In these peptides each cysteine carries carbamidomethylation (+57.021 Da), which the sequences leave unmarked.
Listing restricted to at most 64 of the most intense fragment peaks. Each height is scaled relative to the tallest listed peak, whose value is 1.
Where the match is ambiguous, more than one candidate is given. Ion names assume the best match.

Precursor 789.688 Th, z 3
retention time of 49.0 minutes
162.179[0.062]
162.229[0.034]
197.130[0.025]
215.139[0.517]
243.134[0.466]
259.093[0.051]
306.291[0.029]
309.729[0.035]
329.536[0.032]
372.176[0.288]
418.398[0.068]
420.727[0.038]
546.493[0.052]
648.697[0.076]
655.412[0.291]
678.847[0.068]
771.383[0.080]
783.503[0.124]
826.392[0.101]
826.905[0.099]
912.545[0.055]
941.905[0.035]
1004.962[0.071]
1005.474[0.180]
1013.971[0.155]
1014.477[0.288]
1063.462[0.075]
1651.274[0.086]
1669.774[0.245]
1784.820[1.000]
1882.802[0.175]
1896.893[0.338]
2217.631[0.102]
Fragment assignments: 1784.820 [y16-H3PO4]; 215.139 [a2]; 243.134 [b2]; 655.412 [y6]; 1014.477 [y18-H3PO4++ isotope]; 372.176 [b3]; 1669.774 [y15-H3PO4]; 1882.802 [y16]; 1013.971 [y18-H3PO4++]; 783.503 [y7]; 678.847 [y12++]; 259.093 [internal EE]; 941.905 [y16++]; 197.130 [internal PV]
Likeliest peptide: LEEIDES[Phospho]DDDLDDKPSPVKK [good]
Modified residues: phosphorylation on S7 | Intensity explained: 70% | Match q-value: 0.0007 | Stretches of unproven order: L1-E2, D5-D8, D9-D13, P15-K20

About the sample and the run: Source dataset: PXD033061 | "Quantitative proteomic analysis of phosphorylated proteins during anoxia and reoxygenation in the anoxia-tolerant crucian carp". Biological source: Carassius carassius. Recorded for this sample: material: brain; extract: phosphopeptides (TiO2 enrichment). The protease here was trypsin. Acquisition was done on Q Exactive.